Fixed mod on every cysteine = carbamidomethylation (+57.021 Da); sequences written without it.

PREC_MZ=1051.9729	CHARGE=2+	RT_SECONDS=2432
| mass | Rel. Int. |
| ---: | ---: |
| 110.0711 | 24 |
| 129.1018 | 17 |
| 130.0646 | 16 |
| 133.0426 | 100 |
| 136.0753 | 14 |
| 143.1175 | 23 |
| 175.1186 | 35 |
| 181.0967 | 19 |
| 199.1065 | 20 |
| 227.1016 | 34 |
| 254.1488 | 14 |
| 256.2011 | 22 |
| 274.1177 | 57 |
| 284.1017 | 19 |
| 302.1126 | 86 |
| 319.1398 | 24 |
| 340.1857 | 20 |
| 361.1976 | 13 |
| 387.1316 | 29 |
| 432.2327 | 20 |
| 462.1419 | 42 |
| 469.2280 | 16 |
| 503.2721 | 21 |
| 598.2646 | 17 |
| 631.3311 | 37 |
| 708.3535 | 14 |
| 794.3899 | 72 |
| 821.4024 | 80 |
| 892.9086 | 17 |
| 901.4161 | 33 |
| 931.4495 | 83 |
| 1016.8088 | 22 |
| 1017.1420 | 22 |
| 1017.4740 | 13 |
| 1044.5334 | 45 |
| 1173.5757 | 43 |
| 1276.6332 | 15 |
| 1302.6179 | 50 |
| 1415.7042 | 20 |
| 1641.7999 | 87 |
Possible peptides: {"DWCPELEELHYQAAWR": "very strong"}
Mods: only the fixed ones
Calculated mass: 2101.9316 Da
Precursor mass error: -0.2 ppm
Explained intensity: 83%
Cleavages seen: 13 of 15
Measured neutral mass: 2101.931 Da
Stretches of unproven order: D1-W2, P4-E5
Peak assignments: 110.0711 imm(H), 133.0426 imm(C(cam)), 136.0753 imm(Y), 175.1186 y1, 199.1065 PE-CO internal, 227.1016 PE internal, 274.1177 a2, 284.1017 b2-H2O, 302.1126 b2, 340.1857 PEL internal, 361.1976 y2, 387.1316 CPE internal, 432.2327 y3, 462.1419 b3, 469.2280 PELE internal, 503.2721 y4, 631.3311 y5, 708.3535 y11^2, 794.3899 y6, 821.4024 y13^2, 892.9086 y14-NH3^2, 901.4161 y14^2, 931.4495 y7, 1044.5334 y8, 1173.5757 y9, 1302.6179 y10, 1415.7042 y11, 1641.7999 y13

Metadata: Sample: Homo sapiens. Fragmented using HCD.